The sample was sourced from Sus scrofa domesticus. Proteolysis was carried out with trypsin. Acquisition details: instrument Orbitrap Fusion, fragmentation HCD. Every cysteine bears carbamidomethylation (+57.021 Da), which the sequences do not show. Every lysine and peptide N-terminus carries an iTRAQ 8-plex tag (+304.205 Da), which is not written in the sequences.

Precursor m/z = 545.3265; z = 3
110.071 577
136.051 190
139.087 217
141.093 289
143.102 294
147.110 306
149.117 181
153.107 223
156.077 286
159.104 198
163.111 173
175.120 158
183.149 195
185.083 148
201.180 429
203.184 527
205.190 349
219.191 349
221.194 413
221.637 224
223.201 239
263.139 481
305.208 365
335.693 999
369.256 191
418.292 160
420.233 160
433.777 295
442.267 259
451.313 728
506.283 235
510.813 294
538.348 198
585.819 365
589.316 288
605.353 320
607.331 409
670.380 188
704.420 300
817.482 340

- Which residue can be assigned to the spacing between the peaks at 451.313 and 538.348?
  The residue matching the gap of 87.035 is serine (S), residue mass 87.032.

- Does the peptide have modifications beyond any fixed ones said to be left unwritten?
  No, none.

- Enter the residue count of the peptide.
  It has 9 residues.

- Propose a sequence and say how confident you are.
  HLDVVDLSK
Match confidence: highly likely

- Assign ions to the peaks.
  b3(2+) (335.693), y1 (451.313), imm. H (110.071), intact tag (305.208), parent(2+) (817.482), b1 (442.267), b1(2+) (221.637), y2 (538.348), b3 (670.380)